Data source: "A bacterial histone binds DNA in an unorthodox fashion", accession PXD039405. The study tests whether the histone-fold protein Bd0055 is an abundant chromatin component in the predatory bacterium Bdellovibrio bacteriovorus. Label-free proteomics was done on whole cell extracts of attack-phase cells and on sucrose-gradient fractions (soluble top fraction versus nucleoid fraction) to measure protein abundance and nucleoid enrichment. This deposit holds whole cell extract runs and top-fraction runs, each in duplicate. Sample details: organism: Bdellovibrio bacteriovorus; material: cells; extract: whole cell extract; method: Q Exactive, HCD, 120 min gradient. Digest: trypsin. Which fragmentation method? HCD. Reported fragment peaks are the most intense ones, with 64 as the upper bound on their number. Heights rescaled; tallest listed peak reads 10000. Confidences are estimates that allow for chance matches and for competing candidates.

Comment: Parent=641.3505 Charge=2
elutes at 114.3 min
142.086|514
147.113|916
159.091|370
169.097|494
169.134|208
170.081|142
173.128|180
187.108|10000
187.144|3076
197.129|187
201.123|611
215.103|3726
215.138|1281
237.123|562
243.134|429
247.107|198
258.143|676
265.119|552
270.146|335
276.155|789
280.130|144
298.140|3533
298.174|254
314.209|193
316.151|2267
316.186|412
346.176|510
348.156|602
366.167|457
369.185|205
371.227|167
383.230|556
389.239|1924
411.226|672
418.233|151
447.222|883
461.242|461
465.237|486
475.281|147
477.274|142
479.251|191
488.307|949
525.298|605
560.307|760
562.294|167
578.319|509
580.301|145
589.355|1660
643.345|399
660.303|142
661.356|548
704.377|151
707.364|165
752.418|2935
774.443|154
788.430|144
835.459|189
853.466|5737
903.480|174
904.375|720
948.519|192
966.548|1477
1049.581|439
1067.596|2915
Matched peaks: 147.113 -> y1, 173.128 -> int. VT-CO, 187.108 -> a2, 187.144 -> int. TL-CO, 197.129 -> int. TL-H2O, 201.123 -> int. VT, 215.103 -> b2, 215.138 -> int. TL, 237.123 -> int. TY-CO, 243.134 -> int. LE, 247.107 -> int. TY-H2O, 258.143 -> y2-H2O, 265.119 -> int. TY, 276.155 -> y2, 298.140 -> b3-H2O, 298.174 -> int. TLT-H2O, 314.209 -> int. VTL, 316.151 -> b3, 316.186 -> int. TLT, 348.156 -> int. TYT-H2O, 366.167 -> int. TYT, 371.227 -> y3-H2O, 389.239 -> y3, 411.226 -> b4-H2O, 418.233 -> y7-H2O²⁺, 465.237 -> int. TYTV, 477.274 -> int. YTVL, 479.251 -> int. TLTY, 488.307 -> y4, 525.298 -> y9-H2O²⁺, 589.355 -> y5, 752.418 -> y6, 835.459 -> y7-H2O, 853.466 -> y7, 966.548 -> y8, 1049.581 -> y9-H2O, 1067.596 -> y9
Leading candidate: DVTLTYTVLEK
ID confidence: 99%
Modifications: none; Theoretical neutral mass: 1280.6864 Da; Error: +0.0 ppm; Backbone bonds with an ion: 9 of 10; Protein match: Outer membrane protein assembly factor BamA (B9G79_11370, A0A1Z3N9I4); Location: 109-119; Measured neutral mass: 1280.686 Da; Order not fixed by the main ion series: D1-V2